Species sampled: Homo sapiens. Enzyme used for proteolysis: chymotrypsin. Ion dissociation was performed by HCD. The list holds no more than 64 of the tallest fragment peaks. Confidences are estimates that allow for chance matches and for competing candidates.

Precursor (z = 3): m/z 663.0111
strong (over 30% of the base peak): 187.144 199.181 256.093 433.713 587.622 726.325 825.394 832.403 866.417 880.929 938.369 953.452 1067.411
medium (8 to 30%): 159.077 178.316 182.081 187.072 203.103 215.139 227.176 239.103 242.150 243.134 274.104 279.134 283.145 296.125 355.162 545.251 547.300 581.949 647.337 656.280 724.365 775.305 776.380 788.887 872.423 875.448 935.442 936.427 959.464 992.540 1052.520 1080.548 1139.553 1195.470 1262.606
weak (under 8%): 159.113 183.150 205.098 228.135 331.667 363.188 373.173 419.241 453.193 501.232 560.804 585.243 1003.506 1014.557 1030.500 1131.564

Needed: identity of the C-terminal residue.
K (lysine).

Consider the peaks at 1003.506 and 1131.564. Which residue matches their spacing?
The spacing comes out at 128.058. That corresponds to glutamine (Q), residue mass 128.059.

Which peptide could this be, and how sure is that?
ILPSEGKMQQVENGLSEK 99%

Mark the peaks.
y16^2+ at 880.93, y16^3+ at 587.62, y15^2+ at 832.40, a2 at 199.18, SEG-H2O internal at 256.09, SEG internal at 274.10, y7 at 776.38, y14^2+ at 788.89, b2 at 227.18, y13^2+ at 724.37, y8 at 875.45, y11 at 1262.61, y16-NH3^2+ at 872.42, y6 at 647.34, y9 at 1003.51, y3 at 363.19, y10 at 1131.56